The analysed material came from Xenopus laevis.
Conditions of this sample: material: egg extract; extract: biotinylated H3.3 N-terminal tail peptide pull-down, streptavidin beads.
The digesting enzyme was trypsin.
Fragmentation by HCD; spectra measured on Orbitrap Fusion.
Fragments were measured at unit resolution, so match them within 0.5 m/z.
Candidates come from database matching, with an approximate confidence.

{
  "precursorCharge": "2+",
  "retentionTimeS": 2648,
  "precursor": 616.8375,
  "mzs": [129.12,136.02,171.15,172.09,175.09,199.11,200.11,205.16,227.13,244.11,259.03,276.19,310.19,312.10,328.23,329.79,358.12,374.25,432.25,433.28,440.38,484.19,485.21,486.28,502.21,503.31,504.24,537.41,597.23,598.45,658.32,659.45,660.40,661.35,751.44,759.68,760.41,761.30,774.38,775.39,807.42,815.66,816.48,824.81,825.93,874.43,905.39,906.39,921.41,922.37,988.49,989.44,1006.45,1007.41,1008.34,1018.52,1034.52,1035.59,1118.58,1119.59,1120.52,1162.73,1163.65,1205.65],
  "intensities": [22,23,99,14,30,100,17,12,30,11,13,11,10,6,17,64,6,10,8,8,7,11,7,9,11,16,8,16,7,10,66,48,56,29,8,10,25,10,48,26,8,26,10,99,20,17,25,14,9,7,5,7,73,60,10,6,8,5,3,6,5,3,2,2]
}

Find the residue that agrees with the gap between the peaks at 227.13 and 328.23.
A gap of 101.10 fits threonine (T), residue mass 101.05.

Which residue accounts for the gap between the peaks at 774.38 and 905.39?
That is a gap of 131.01, so it matches methionine (M) (residue mass 131.04).

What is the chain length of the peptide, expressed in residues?
Residue count: 11.

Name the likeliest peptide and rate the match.
IITMSAIEAQR
Estimated confidence: 99%

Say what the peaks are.
175.09 -> y1+ +R | 374.25 -> y3+ +AQ | 503.31 -> y4+ +E | 774.38 -> y7+ +SAI | 905.39 -> y8+ +M | 1006.45 -> y9+ +T | 1119.59 -> y10+ +I | 227.13 -> b2+ +II | 328.23 -> b3+ +T | 486.28 -> y4-NH3+ | 988.49 -> y9-H2O+ | 989.44 -> y9-NH3+ | 310.19 -> b3-H2O+ | 199.11 -> a2+ | 775.39 -> y7+ M+1 | 906.39 -> y8+ M+1 | 1120.52 -> y10+ M+1

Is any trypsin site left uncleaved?
No.

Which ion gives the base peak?
At m/z 199.11: a2+, corresponding to the first 2 residues (II), charge 1+, minus CO.